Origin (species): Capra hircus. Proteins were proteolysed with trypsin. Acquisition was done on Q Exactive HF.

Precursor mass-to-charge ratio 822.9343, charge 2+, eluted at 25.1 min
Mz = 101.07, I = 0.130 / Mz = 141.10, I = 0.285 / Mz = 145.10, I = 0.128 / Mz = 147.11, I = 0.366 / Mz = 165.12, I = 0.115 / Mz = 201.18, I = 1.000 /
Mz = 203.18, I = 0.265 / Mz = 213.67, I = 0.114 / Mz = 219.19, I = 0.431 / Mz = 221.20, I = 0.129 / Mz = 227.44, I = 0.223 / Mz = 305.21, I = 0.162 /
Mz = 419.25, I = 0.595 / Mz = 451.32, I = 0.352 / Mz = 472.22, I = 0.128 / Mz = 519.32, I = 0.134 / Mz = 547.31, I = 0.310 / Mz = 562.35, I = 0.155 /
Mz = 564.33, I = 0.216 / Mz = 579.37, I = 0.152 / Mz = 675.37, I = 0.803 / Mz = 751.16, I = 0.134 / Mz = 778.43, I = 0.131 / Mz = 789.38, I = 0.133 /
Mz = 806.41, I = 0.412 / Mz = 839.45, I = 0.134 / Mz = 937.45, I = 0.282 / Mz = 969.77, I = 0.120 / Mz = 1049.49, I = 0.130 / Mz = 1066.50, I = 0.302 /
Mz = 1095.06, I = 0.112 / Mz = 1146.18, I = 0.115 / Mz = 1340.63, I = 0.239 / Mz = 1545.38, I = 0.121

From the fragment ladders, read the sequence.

Precursor: m/z 822.9343; charge: 2+; neutral mass: 1643.854 Da.

We read the y series from the C-terminus, starting from water plus a proton (19.018):
y1 451.32: +432.30 = K(+304.21)
y2 579.37: +128.05 = Q
y4 839.45: +260.08 = a gap consistent with E + M
The whole peptide (MH+) lies 805.41 above the last y ion, matching a gap that this step does not resolve

In the b series, reading runs from the N-terminus and begins at a proton (1.007):
b1 419.25: +418.24 = N with the terminal +304.21
b2 547.31: +128.06 = Q
b3 675.37: +128.06 = Q
b4 806.41: +131.04 = M
b5 937.45: +131.04 = M
b6 1066.50: +129.05 = E
Difference between MH+ less water and the last b ion: 560.35 = a gap consistent with K(+304.21) + Q

matched_peptide = [iTRAQ8plex]-NQQMMEQK[iTRAQ8plex]; calculated_mass = 1643.858 Da.

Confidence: 99%
Interpreted peaks:
| m/z | ion |
|---|---|
| 675.37 | b3 |
| 419.25 | b1 |
| 806.41 | b4 |
| 451.32 | y1 |
| 547.31 | b2 |
| 1066.50 | b6 |
| 937.45 | b5 |
| 305.21 | tag ion |
| 562.35 | y2-NH3 |
| 579.37 | y2 |
| 519.32 | a2 |
| 839.45 | y4 |
| 789.38 | b4-NH3 |
| 101.07 | immonium Q |
| 1049.49 | b6-NH3 |